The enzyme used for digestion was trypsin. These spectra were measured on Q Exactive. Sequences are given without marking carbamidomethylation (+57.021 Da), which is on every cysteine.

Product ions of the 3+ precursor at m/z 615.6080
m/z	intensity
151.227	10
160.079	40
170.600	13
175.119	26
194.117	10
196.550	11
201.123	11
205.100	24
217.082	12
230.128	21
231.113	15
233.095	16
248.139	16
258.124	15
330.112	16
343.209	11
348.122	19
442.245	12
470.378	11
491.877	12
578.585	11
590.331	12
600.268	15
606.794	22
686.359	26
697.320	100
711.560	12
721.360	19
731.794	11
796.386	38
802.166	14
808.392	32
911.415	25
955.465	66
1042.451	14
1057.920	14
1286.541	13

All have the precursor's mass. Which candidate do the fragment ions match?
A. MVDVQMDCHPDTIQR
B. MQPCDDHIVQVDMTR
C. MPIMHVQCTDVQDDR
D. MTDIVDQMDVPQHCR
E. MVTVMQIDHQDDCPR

Result: D, MTDIVDQMDVPQHCR.

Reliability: confident, 99%
Annotated peaks:
| m/z | ion |
|---|---|
| 175.119 | y1 |
| 600.268 | y4 |
| 697.320 | y5 |
| 796.386 | y6 |
| 911.415 | y7 |
| 1042.451 | y8 |
| 233.095 | b2 |
| 348.122 | b3 |
| 330.112 | b3-H2O |
| 205.100 | a2 |